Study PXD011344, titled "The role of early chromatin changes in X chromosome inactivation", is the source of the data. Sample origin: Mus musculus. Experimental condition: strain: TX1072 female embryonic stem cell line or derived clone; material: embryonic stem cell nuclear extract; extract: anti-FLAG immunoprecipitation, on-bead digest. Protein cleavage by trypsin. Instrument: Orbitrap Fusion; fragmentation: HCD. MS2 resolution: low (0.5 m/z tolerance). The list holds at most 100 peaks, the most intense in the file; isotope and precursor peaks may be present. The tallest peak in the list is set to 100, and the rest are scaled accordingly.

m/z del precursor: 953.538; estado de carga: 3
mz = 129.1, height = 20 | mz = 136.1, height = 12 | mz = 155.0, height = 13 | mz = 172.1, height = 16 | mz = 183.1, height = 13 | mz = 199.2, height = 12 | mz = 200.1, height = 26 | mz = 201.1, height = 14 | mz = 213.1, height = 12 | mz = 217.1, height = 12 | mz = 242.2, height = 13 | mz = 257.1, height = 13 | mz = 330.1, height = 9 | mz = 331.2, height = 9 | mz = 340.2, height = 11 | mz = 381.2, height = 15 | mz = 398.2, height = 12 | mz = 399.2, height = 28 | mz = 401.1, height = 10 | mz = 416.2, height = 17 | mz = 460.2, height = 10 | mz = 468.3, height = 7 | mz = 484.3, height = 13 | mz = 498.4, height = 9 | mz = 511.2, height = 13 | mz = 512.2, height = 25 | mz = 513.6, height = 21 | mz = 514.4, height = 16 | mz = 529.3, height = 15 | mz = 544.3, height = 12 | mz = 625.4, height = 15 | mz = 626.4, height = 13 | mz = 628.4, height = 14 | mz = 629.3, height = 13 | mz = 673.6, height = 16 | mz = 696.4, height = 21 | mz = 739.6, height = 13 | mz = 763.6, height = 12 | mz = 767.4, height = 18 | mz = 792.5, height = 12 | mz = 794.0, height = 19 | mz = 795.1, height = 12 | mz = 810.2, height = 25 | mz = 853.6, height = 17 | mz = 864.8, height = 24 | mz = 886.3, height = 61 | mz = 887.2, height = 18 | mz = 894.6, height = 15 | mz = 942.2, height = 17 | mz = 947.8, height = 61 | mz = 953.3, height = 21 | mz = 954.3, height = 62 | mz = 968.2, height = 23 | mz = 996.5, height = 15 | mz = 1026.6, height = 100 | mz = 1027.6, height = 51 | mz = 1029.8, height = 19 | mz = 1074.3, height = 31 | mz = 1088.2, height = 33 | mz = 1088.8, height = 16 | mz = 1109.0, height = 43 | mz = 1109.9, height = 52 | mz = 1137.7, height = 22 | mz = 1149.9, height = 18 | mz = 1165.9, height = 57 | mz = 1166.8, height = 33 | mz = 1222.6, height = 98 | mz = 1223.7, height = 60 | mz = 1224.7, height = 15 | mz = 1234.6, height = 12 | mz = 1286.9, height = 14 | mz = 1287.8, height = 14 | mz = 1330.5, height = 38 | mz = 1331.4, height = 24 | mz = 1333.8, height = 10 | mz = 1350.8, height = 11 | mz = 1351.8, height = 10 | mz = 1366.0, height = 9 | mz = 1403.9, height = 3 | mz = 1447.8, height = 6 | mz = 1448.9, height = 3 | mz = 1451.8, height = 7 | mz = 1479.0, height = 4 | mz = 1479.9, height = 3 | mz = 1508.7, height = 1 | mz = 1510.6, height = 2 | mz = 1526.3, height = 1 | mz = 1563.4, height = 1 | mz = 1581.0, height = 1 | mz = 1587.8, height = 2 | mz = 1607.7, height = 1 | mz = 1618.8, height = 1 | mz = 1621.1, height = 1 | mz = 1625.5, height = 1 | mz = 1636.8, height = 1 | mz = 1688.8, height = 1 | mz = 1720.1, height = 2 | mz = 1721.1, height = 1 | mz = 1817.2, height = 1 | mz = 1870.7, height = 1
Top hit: QASEILAAQNLLQKQPVPLEQVEALK [99%]
Chemical formula: C127H216N34O40
Calculated monoisotopic mass: 2857.5913 Da
Share of listed intensity explained: 48%
Cleavages seen: 13 of 25
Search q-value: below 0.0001
Protein's organism: Mus musculus
Observed mass: 2857.592 Da
Order taken from the database: A7-L11, L12-Q13, P16-V17, P18-V22, A24-K26
Peak assignments: 1026.6 (y9), 1222.6 (y11), 947.8 (p-H2O+++), 1223.7 (y11 isotope), 1165.9 (y21++), 1027.6 (y9 isotope), 1109.0 (y20++), 1330.5 (y24++), 399.2 (b4-NH3), 200.1 (b2), 512.2 (b5-NH3), 696.4 (b7-NH3), 129.1 (y1-H2O), 767.4 (b8-NH3), 416.2 (b4), 172.1 (a2), 529.3 (b5), 894.6 (b9-H2O), 625.4 (b6-NH3), 1286.9 (y23++), 242.2 (y2-H2O), 511.2 (b5-H2O), 183.1 (b2-NH3), 398.2 (b4-H2O), 1350.8 (y12), 460.2 (y4), 1333.8 (y12-NH3), 1351.8 (y12 isotope), 331.2 (y3), 1366.0 (y25++), 1479.0 (y13), 1479.9 (y13 isotope), 1720.1 (y15), 1721.1 (y15 isotope)